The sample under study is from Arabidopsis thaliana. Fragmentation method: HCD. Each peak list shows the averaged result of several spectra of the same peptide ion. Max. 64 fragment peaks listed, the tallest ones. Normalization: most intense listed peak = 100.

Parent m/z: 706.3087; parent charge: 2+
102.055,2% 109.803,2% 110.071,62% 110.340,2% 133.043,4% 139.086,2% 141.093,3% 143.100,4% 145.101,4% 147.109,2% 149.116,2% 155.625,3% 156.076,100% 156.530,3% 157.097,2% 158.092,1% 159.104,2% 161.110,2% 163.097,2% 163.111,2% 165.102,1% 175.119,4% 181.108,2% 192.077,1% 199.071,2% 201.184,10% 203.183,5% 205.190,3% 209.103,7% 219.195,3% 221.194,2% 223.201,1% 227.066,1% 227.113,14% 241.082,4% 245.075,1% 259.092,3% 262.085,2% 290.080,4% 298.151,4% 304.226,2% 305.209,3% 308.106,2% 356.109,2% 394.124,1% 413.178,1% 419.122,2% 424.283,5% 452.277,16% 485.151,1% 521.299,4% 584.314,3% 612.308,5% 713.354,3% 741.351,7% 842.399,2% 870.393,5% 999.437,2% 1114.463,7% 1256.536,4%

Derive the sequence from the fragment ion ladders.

With m/z 706.3087 and charge 2+, the precursor has a neutral mass of 1410.603 Da.

We read the y series from the C-terminus, starting from water plus a proton (19.018):
y1 156.076: +137.058 = H
y2 227.113: +71.037 = A
y3 298.151: +71.038 = A
y4 413.178: +115.027 = D
Beyond the last y ion, up to the whole peptide (MH+): 998.43 = an unread stretch

Beginning at a proton (1.007), read the b ions from the N-terminus:
b1 452.277: +451.270 = F with the terminal +304.21
b(n) 612.308: +160.031 = tentatively C + G, order unknown
b(n) 741.351: +129.043 = E
b(n) 870.393: +129.042 = E
b(n) 999.437: +129.044 = E
b(n) 1114.463: +115.026 = D
b(n) 1256.536: +142.073 = possibly A + A
From the last b ion up to MH+ less water: 137.06 = H

What the steps support is (+304.21)-F[160.031]EEEDAAH; they leave the rest open.

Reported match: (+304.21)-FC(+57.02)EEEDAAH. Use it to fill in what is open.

160.031 Da is C(+57.02), whose residues add up to 160.031.
The peptide's calculated mass is 1410.603 Da.

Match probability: 0.99
Peak labels: 102.055 is imm E | 110.071 is imm H | 133.043 is imm C(cam) | 156.076 is y1+ | 209.103 is y2-H2O+ | 227.066 is ED-H2O internal | 227.113 is y2+ | 241.082 is EE-H2O internal | 245.075 is ED internal | 259.092 is EE internal | 262.085 is C(+57.02)E-CO internal | 290.080 is C(+57.02)E internal | 298.151 is y3+ | 305.209 is intact tag | 413.178 is y4+ | 419.122 is C(+57.02)EE internal | 424.283 is a1+ | 452.277 is b1+ | 584.314 is a2+ | 612.308 is b2+ | 713.354 is a3+ | 741.351 is b3+ | 842.399 is a4+ | 870.393 is b4+ | 999.437 is b5+ | 1114.463 is b6+ | 1256.536 is b8+